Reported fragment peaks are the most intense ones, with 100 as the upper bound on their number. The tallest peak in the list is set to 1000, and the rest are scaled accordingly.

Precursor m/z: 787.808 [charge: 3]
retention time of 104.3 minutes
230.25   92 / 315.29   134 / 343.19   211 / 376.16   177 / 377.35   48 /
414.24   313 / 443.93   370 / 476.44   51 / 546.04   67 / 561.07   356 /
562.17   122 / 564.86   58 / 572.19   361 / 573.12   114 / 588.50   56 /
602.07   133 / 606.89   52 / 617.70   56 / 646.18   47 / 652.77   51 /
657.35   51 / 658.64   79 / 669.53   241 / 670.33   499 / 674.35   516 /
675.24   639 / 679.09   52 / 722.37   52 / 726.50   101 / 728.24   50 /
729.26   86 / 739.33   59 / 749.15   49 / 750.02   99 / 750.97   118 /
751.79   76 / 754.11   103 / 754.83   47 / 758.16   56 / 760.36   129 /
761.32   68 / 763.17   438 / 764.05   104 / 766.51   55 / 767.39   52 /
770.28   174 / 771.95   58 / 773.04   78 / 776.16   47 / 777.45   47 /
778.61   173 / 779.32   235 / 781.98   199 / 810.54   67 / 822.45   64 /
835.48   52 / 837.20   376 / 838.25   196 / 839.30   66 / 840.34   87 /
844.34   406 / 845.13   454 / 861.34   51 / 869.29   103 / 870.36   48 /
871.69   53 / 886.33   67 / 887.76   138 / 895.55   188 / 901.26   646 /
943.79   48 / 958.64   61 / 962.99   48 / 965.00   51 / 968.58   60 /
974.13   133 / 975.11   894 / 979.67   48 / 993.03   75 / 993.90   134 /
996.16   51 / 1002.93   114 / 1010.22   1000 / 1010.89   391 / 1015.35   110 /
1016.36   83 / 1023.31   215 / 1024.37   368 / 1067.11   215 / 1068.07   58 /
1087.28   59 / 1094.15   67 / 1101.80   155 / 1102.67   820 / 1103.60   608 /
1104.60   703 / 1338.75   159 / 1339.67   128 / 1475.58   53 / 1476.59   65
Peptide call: [TMT6plex]-IAFLYWPLLESARPVK[TMT6plex] [near certain]
Formula: C110[13C]8H183N23[15N]2O25; Theoretical neutral mass: 2360.4026 Da; Share of listed intensity explained: 43%; Bond coverage: 13 of 15; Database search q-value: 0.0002; Organism: Mus musculus; Residues whose order the peaks leave open: P7-L8, S11-A12
Ions assigned: [(343.19, "b1"), (376.16, "y1"), (377.35, "y1 isotope"), (414.24, "b2"), (443.93, "y6^2+"), (561.07, "b3"), (562.17, "b3 isotope"), (564.86, "y8^2+"), (572.19, "y3"), (573.12, "y3 isotope"), (670.33, "y10^2+"), (674.35, "b4"), (728.24, "y4"), (729.26, "b10-18^2+"), (763.17, "y11^2+"), (837.20, "b5"), (838.25, "b5 isotope"), (844.34, "y12^2+"), (869.29, "y6-17"), (870.36, "y6-17 isotope"), (895.55, "b13^2+"), (901.26, "y13^2+"), (943.79, "b14^2+"), (993.90, "b15^2+"), (1010.22, "y15^2+"), (1015.35, "y7"), (1016.36, "y7 isotope"), (1023.31, "b6"), (1338.75, "y10"), (1339.67, "y10 isotope"), (1475.58, "b10")]

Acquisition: Biological source: Mus musculus. Protease for the digest: trypsin. Frag. method: CID. Fragment masses are of low resolution, good to about 0.5 m/z.